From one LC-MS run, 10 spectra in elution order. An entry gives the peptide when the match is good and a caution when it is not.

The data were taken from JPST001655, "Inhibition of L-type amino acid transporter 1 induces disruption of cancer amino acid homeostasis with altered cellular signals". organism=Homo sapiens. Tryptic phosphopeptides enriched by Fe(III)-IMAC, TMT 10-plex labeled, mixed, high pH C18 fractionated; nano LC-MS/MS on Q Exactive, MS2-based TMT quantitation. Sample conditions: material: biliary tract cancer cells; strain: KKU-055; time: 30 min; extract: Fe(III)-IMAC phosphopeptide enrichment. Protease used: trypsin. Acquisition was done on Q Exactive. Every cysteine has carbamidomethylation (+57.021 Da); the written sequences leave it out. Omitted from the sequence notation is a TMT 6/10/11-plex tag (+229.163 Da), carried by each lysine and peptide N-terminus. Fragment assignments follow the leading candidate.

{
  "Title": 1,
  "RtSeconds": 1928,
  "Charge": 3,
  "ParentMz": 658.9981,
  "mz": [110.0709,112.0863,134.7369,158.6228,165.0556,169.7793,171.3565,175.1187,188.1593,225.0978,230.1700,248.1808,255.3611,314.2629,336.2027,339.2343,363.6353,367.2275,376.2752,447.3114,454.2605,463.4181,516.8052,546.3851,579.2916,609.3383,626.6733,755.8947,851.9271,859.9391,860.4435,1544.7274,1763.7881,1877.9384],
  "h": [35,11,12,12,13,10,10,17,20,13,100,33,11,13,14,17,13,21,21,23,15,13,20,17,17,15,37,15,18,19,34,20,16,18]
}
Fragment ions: H immonium 110.0709 | R-NH3 immonium 112.0863 | intact tag 230.1700 | a1+ 339.2343 | b1+ 367.2275 | y1+ 376.2752 | y2+ 447.3114 | b2+ 454.2605 | y3+ 546.3851 | y9++ 609.3383 | y12-H3PO4++ 755.8947
Sequence: HSHS[+79.9663]GEERAEVAK
Reliability: 95%
Chemical formula: C74[13C]8H134N23[15N]2O29P; Monoisotopic mass: 1973.9726 Da; Species: Homo sapiens

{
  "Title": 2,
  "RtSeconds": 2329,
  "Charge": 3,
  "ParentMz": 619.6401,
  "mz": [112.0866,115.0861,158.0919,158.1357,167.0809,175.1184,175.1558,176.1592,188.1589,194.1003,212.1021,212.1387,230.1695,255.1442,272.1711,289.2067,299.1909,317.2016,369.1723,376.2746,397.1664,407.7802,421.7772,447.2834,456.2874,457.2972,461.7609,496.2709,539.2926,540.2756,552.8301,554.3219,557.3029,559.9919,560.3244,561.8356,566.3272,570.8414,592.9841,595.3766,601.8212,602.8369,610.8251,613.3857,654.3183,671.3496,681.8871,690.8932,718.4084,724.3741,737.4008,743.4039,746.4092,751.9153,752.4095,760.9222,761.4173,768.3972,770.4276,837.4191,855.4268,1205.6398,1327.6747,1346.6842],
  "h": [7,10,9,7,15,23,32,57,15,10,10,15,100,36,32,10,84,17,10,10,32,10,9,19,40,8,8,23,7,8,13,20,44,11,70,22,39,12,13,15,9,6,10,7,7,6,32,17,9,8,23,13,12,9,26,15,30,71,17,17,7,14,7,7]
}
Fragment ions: R-NH3 immonium 112.0866 | y1-NH3+ 158.0919 | y1+ 175.1184 | intact tag 230.1695 | y2-NH3+ 255.1442 | y2+ 272.1711 | a1+ 369.1723 | b1+ 397.1664 | b4++ 461.7609 | b5-H3PO4++ 496.2709 | y5-H2O+ 539.2926 | y5-NH3+ 540.2756 | y5+ 557.3029 | b7-H3PO4++ 601.8212 | y6-NH3+ 654.3183 | y6+ 671.3496 | y11-H3PO4++ 681.8871 | y7+ 768.3972 | y8-H3PO4+ 837.4191
Sequence: S[+79.9663]PAKS[+79.9663]PNPSTPR
Reliability: 99%
Chemical formula: C68[13C]8H129N19[15N]2O28P2; Monoisotopic mass: 1855.9000 Da; Species: Homo sapiens

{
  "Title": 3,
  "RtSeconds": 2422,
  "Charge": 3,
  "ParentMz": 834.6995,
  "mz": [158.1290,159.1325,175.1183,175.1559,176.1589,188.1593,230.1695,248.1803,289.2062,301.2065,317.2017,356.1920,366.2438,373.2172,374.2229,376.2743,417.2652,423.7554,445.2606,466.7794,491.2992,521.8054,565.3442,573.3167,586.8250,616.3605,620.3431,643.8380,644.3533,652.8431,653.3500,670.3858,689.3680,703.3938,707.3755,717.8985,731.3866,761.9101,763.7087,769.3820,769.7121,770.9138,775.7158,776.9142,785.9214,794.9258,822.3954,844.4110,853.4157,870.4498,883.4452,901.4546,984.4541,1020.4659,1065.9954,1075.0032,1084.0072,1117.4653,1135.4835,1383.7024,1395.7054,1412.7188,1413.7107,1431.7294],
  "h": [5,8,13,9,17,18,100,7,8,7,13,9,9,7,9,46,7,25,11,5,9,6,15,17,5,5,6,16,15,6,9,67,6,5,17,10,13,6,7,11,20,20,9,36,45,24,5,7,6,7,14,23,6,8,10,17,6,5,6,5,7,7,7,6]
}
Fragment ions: intact tag 230.1695 | a1+ 289.2062 | b1+ 317.2017 | b3++ 366.2438 | b2+ 374.2229 | y1+ 376.2743 | y2+ 491.2992 | b6-H3PO4++ 521.8054 | y3+ 620.3431 | b8-H3PO4++ 643.8380 | y4-H2O+ 689.3680 | y4+ 707.3755 | y5+ 822.3954 | y7-H3PO4+ 1020.4659 | y8-H3PO4+ 1135.4835
Sequence: SGKNS[+79.9663]QEDS[+79.9663]EDSEDK
Reliability: 98%
Chemical formula: C86[13C]12H161N22[15N]3O46P2; Monoisotopic mass: 2501.0816 Da; Species: Homo sapiens

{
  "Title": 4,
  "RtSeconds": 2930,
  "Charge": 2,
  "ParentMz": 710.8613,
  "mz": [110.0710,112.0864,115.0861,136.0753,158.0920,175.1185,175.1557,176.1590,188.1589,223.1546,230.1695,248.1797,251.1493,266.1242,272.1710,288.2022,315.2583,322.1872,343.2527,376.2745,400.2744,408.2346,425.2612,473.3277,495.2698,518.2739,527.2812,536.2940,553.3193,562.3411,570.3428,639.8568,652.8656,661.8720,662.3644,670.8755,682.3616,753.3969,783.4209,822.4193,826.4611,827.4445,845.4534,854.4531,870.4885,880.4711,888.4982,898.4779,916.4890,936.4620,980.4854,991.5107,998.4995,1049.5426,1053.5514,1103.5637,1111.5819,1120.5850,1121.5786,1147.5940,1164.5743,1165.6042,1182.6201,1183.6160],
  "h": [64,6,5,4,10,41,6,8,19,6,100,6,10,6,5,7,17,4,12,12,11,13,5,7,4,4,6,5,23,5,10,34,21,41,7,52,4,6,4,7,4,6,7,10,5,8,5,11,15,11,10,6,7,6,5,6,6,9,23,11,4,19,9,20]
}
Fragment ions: H immonium 110.0710 | R-NH3 immonium 112.0864 | y1-NH3+ 158.0920 | y1+ 175.1185 | intact tag 230.1695 | internal-GAH 266.1242 | y2+ 288.2022 | a1+ 315.2583 | internal-AHL 322.1872 | b1+ 343.2527 | b2+ 400.2744 | y3-NH3+ 408.2346 | y3+ 425.2612 | a3+ 473.3277 | b9-H3PO4++ 518.2739 | y5-NH3+ 536.2940 | y5+ 553.3193 | b4-H3PO4+ 570.3428 | parent-H3PO4++ 661.8720 | y6+ 682.3616 | y7+ 753.3969 | y8-H3PO4+ 822.4193 | b7-H3PO4+ 827.4445 | b8-H3PO4+ 898.4779 | y10-H3PO4+ 980.4854
Sequence: LGTS[+79.9663]AEGAHLR
Reliability: 90%
Competing matches: LGT[+79.9663]SAEGAHLR [5%]
Positional isomers that this scan does not fully resolve.
Chemical formula: C54[13C]4H99N17[15N]O21P; Monoisotopic mass: 1419.7074 Da; Species: Homo sapiens

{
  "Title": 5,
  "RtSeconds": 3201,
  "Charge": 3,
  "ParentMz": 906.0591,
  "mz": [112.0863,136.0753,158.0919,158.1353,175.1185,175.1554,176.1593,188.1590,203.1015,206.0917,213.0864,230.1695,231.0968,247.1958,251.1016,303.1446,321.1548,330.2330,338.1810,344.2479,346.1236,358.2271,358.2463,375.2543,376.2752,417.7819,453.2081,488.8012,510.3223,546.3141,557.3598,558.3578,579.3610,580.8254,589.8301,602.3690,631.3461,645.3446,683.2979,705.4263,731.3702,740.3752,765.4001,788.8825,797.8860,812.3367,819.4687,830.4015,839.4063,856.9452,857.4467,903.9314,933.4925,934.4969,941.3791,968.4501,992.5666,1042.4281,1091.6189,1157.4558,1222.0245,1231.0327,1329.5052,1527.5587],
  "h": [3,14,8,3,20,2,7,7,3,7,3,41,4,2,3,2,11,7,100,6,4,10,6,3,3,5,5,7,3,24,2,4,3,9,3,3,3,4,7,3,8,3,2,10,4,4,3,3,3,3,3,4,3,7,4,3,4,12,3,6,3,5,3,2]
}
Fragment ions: R-NH3 immonium 112.0863 | Y immonium 136.0753 | y1-NH3+ 158.0919 | y1+ 175.1185 | internal-TE-CO 203.1015 | internal-TE-H2O 213.0864 | intact tag 230.1695 | internal-TE 231.0968 | y2-NH3+ 321.1548 | a1+ 330.2330 | y2+ 338.1810 | internal-DTE 346.1236 | b1+ 358.2271 | b2++ 358.2463 | y3+ 453.2081 | b4++ 488.8012 | b5++ 546.3141 | b6-H3PO4++ 580.8254 | b7-H3PO4++ 645.3446 | y5+ 683.2979 | b9-H3PO4++ 731.3702 | b10-H3PO4++ 788.8825 | y6+ 812.3367 | b11-H3PO4++ 839.4063 | b12-H3PO4++ 903.9314 | y7+ 941.3791 | b13-H3PO4++ 968.4501 | y8+ 1042.4281 | b5+ 1091.6189 | y9+ 1157.4558 | y11+ 1329.5052 | y13-H3PO4+ 1527.5587
Sequence: QKFNDS[+79.9663]EGDDTEETEDYR
Reliability: 99%
Chemical formula: C104[13C]8H169N26[15N]2O48P; Monoisotopic mass: 2715.1591 Da; Species: Homo sapiens

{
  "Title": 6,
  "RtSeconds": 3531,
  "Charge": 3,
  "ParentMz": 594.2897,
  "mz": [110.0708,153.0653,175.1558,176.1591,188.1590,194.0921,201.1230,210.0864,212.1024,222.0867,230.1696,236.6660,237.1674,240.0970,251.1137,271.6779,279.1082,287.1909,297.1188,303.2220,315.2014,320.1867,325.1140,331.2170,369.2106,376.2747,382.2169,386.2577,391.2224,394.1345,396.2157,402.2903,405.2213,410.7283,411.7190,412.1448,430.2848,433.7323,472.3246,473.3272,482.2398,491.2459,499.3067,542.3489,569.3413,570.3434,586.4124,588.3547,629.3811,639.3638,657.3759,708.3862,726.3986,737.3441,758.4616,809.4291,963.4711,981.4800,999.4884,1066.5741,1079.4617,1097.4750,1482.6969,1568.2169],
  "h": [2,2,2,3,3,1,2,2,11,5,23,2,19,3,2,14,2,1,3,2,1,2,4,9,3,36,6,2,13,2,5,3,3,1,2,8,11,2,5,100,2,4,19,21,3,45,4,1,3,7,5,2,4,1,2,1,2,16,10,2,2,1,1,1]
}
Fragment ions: intact tag 230.1696 | y2++ 237.1674 | a1+ 303.2220 | b1+ 331.2170 | y1+ 376.2747 | a2+ 402.2903 | b2+ 430.2848 | y2+ 473.3272 | b3-H3PO4+ 499.3067 | b4-H3PO4+ 570.3434 | y3+ 586.4124 | b5-H3PO4+ 657.3759 | b5-H2O+ 737.3441 | y5+ 758.4616 | b9-H3PO4+ 1097.4750
Sequence: TVS[+79.9663]ASS[+79.9663]TGDLPK
Reliability: 35%
Competing matches: TVS[+79.9663]ASST[+79.9663]GDLPK [30%]; TVSAS[+79.9663]S[+79.9663]TGDLPK [20%]; TVSAS[+79.9663]ST[+79.9663]GDLPK [10%]
Positional isomers that this scan does not fully resolve.
Species: Homo sapiens

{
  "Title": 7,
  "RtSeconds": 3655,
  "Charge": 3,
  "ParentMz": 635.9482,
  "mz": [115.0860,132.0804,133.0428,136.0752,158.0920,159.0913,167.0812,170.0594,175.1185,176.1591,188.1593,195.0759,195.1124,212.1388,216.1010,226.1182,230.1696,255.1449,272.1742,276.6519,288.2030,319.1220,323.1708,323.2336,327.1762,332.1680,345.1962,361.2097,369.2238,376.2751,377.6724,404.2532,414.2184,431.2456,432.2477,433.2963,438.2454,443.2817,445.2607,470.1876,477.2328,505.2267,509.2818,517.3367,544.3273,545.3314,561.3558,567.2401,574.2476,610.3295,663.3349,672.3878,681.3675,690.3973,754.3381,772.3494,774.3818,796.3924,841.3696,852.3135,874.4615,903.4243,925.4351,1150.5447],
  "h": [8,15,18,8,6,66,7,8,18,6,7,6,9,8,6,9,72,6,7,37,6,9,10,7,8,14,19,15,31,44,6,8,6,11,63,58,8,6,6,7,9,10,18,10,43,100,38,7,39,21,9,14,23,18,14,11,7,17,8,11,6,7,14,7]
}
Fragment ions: C(cam) immonium 133.0428 | W immonium 159.0913 | intact tag 230.1696 | b1+ 345.1962 | y1+ 376.2751 | y2+ 433.2963 | a2+ 477.2328 | b2+ 505.2267 | y3-NH3+ 544.3273 | y3+ 561.3558 | b3-H3PO4+ 574.2476 | y4-H2O+ 672.3878 | y4+ 690.3973 | b5-H3PO4+ 772.3494 | b5-H2O+ 852.3135
Sequence: DCS[+79.9663]PTCWEQGK
Reliability: 99%
Chemical formula: C71[13C]8H123N18[15N]2O28PS2; Monoisotopic mass: 1904.8204 Da; Species: Homo sapiens

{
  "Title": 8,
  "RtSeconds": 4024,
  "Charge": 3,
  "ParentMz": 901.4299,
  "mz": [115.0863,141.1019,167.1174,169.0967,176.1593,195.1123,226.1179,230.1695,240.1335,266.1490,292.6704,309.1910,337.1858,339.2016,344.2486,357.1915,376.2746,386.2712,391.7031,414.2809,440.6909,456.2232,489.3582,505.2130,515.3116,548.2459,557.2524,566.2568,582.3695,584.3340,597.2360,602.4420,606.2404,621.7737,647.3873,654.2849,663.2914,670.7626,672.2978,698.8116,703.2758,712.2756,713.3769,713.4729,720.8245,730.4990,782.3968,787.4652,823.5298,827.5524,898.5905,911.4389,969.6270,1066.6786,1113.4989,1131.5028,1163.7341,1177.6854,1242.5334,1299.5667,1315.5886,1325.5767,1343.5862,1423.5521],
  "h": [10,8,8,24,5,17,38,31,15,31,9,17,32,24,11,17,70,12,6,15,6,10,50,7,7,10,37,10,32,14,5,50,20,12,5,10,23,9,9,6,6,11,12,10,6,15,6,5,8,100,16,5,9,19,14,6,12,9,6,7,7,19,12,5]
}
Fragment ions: internal-PA-CO 141.1019 | internal-PP-CO 167.1174 | internal-PA 169.0967 | internal-PP 195.1123 | internal-PQ 226.1179 | intact tag 230.1695 | internal-PAA 240.1335 | internal-PPA 266.1490 | b3-H3PO4++ 292.6704 | internal-PPAA 337.1858 | internal-PQL 339.2016 | b4-H3PO4++ 357.1915 | y1+ 376.2746 | b1+ 386.2712 | y5++ 414.2809 | b5-H3PO4++ 440.6909 | y2+ 489.3582 | b6-H3PO4++ 505.2130 | b2+ 515.3116 | y9++ 582.3695 | b3-H3PO4+ 584.3340 | y3+ 602.4420 | b8-H3PO4++ 606.2404 | b9-H3PO4++ 670.7626 | b4-H3PO4+ 713.3769 | y4-NH3+ 713.4729 | y4+ 730.4990 | y5+ 827.5524 | y6+ 898.5905 | y7+ 969.6270 | y8+ 1066.6786 | y9+ 1163.7341
Sequence: RES[+79.9663]ES[+79.9663]ESDETPPAAPQLIK
Reliability: 98%
Chemical formula: C103[13C]8H184N26[15N]2O45P2; Monoisotopic mass: 2701.2655 Da; Species: Homo sapiens

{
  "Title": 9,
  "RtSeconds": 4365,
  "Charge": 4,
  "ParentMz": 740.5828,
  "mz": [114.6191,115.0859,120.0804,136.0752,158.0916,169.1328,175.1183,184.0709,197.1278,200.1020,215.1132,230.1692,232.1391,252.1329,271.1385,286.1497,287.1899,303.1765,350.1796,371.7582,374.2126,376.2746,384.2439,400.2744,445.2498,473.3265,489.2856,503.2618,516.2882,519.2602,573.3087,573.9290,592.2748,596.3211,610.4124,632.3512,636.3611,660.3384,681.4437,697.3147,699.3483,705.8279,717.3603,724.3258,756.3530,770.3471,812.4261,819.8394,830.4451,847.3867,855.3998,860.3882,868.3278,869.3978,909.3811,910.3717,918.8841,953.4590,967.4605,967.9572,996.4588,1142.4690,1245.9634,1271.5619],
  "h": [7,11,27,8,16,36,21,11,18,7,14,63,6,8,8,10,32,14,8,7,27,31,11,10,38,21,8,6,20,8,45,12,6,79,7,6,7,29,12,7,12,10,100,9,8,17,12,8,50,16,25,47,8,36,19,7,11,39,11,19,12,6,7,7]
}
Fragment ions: F immonium 120.0804 | y1-NH3+ 158.0916 | internal-PV-CO 169.1328 | y1+ 175.1183 | internal-PV 197.1278 | internal-GAA 200.1020 | y2-NH3+ 215.1132 | intact tag 230.1692 | y2+ 232.1391 | internal-GAAA 271.1385 | y3-NH3+ 286.1497 | b1+ 287.1899 | y3+ 303.1765 | y9-H2O++ 350.1796 | y4+ 374.2126 | b2+ 384.2439 | y5+ 445.2498 | y6+ 516.2882 | y7+ 573.3087 | b4+ 596.3211 | y8+ 660.3384 | y9-H2O+ 699.3483 | y9+ 717.3603 | y10+ 830.4451
Sequence: GPPDFS[+79.9663]SDEEREPT[+79.9663]PVLGSGAAAAGR
Reliability: 50%
Competing matches: GPPDFS[+79.9663]S[+79.9663]DEEREPTPVLGSGAAAAGR [35%]; GPPDFSS[+79.9663]DEEREPT[+79.9663]PVLGSGAAAAGR [15%]
Positional isomers that this scan does not fully resolve.
Species: Homo sapiens

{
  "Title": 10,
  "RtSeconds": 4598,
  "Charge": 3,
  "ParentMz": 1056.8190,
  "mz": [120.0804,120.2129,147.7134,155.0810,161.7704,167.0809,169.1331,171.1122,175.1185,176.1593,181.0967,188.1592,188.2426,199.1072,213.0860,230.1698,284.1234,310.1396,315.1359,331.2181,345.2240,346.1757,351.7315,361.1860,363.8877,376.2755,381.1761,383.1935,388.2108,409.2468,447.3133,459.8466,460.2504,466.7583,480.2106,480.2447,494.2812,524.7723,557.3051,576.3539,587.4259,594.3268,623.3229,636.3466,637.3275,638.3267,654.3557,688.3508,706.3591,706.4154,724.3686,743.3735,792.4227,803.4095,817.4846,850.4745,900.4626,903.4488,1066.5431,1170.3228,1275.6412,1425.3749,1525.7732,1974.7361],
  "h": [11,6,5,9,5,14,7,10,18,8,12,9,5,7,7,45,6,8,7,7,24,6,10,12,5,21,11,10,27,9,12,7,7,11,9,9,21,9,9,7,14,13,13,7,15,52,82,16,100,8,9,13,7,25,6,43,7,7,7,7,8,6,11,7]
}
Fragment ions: F immonium 120.0804 | internal-PG 155.0810 | internal-GL 171.1122 | y1+ 175.1185 | internal-PT-H2O 181.0967 | internal-PT 199.1072 | internal-DP 213.0860 | intact tag 230.1698 | internal-PDA 284.1234 | internal-PPD 310.1396 | b1+ 331.2181 | y3+ 345.2240 | internal-PTF 346.1757 | internal-PPDA 381.1761 | internal-PGLD 383.1935 | y4+ 460.2504 | internal-PGLDP 480.2447 | b2+ 494.2812 | y5+ 557.3051 | b3+ 623.3229 | y6-H2O+ 636.3466 | y6-NH3+ 637.3275 | y6+ 654.3557 | b4-H3PO4+ 706.3591 | b5-H3PO4+ 803.4095 | y8+ 850.4745 | b6-H3PO4+ 900.4626
Sequence: TYET[+79.9663]PPPS[+79.9663]PGLDPTFSNQPVPPDAVR
Reliability: 35%
Competing matches: TYETPPPS[+79.9663]PGLDPTFS[+79.9663]NQPVPPDAVR [25%]; TYETPPPS[+79.9663]PGLDPT[+79.9663]FSNQPVPPDAVR [15%]; TYET[+79.9663]PPPSPGLDPTFS[+79.9663]NQPVPPDAVR [5%]
Positional isomers that this scan does not fully resolve.